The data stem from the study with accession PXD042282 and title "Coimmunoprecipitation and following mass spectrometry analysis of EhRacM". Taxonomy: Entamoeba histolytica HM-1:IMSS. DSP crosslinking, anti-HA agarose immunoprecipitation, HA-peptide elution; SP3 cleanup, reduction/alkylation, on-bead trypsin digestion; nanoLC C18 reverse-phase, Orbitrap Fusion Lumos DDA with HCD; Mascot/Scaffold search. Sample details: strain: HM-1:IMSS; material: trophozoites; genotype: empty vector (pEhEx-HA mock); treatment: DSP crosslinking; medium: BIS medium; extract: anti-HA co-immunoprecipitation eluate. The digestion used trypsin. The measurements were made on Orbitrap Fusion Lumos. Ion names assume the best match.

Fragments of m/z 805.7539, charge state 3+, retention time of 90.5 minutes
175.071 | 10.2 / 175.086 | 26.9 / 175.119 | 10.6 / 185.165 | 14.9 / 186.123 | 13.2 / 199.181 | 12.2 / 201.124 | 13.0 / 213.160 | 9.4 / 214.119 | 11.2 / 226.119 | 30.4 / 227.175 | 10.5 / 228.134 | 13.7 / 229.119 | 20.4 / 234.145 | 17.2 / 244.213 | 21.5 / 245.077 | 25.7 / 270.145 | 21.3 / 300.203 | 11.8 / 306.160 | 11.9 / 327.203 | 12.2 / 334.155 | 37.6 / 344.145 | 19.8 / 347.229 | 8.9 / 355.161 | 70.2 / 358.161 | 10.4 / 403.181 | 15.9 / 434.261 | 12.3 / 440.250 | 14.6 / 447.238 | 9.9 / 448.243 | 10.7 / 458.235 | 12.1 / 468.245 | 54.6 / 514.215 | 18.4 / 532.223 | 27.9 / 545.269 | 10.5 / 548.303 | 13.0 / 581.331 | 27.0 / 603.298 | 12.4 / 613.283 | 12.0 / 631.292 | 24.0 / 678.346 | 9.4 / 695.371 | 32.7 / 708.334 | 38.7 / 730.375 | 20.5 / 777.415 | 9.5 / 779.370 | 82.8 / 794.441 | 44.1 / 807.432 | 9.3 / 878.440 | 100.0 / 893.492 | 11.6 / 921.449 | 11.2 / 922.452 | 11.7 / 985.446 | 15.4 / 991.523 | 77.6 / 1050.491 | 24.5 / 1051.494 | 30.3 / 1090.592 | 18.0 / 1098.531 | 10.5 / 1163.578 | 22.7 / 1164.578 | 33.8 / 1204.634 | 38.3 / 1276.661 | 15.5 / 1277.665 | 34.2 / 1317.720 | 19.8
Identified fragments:
234.145 y2 +SK
347.229 y3 +L
434.261 y4 +S
548.303 y5 +N
708.334 y6 +C[+57.0215]
779.370 y7 +A
878.440 y8 +V
991.523 y9 +I
1090.592 y10 +V
1204.634 y11 +N
1317.720 y12 +I
175.071 b2 +SS
403.181 b4 +ID
532.223 b5 +E
631.292 b6 +V
985.446 b9 +PQE
1098.531 b10 +I
270.145 b3-H2O
514.215 b5-H2O
613.283 b6-H2O
603.298 a6
327.203 INV internal
344.145 DEV internal
355.161 PQE internal
358.161 IDE internal
468.245 PQEI internal
581.331 PQEII internal
695.371 PQEIIN internal
ID: SSIDEVPQEIINVIVAC[+57.0215]NSLSK, probability 0.99
Intensity explained: 56%
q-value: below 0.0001
Source protein: Cation-transporting P-typeATPase, putative (EHI_065670, C4LZY3)
Residues: 481-502